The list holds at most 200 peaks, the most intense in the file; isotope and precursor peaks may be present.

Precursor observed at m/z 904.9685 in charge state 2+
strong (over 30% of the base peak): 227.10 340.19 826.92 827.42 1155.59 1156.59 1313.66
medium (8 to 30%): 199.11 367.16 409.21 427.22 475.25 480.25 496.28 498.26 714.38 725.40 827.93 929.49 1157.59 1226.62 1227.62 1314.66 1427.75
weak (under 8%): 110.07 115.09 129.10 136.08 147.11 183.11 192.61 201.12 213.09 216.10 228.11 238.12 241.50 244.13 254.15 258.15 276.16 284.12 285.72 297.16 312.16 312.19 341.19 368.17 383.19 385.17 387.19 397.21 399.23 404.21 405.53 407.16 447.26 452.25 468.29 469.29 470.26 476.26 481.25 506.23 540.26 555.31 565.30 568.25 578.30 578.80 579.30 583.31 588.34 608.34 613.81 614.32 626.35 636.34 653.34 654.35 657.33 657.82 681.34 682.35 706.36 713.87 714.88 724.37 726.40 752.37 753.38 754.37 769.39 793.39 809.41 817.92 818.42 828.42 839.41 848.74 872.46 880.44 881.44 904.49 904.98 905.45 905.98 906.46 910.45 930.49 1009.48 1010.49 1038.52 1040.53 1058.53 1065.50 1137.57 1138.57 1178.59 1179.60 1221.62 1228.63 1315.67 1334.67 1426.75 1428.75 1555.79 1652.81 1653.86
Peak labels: y1 = 147.11; y2 = 276.16; y3 = 404.21; y4 = 475.25; y5 = 588.34; y6 = 725.40; y7 = 872.46; y8 = 929.49; y9 = 1058.53; y10 = 1155.59; y10^2 = 578.30; y11 = 1226.62; y11^2 = 613.81; y12 = 1313.66; y12^2 = 657.33; y13 = 1426.75; y13^2 = 713.87; y14 = 1555.79; y15 = 1652.81; y15^2 = 826.92; b3 = 254.15; b4 = 383.19; b5 = 496.28; b6 = 583.31; b7 = 654.35; b9 = 880.44; b13 = 1334.67; y2-H2O = 258.15; y3-NH3 = 387.19; y9-H2O = 1040.53; y10-H2O = 1137.57; y10-NH3 = 1138.57; y14-H2O^2 = 769.39; y15-H2O^2 = 817.92; b6-H2O = 565.30; b7-H2O = 636.34; a2 = 129.10; a5 = 468.29; a7 = 626.35; internal LS-H2O = 183.11; internal PE-CO = 199.11; internal LS = 201.12; internal PE = 227.10; internal PEG = 284.12; internal PEL = 340.19; internal SAPE = 385.17; internal PELS = 427.22; internal PELSA = 498.26; internal PEGFH = 568.25; internal PEGFHI = 681.34; H immonium = 110.07; internal PE iso1 = 228.11; internal PEL iso1 = 341.19; a5 iso1 = 469.29; y4 iso1 = 476.26; y10^2 iso1 = 578.80; y10^2 iso2 = 579.30; y13^2 iso1 = 714.38; y13^2 iso2 = 714.88; y6 iso1 = 726.40; y15-H2O^2 iso1 = 818.42; y15^2 iso1 = 827.42; y15^2 iso2 = 827.93; y15^2 iso3 = 828.42; b9 iso1 = 881.44; y8 iso1 = 930.49; y10 iso1 = 1156.59; y10 iso2 = 1157.59; y11 iso1 = 1227.62; y11 iso2 = 1228.63; y12 iso1 = 1314.66; y12 iso2 = 1315.67; y13 iso1 = 1427.75; y13 iso2 = 1428.75
Rank 1: GVPELSAPEGFHIAQEK, 99%
Modified residues: none
Formula: C81H125N21O26
Theoretical neutral mass: 1807.9105 Da
Error: +6.6 ppm
Residues the ladder does not order: G1-V2

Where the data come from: In terms of species, the sample is from Homo sapiens. Fragmentation by HCD.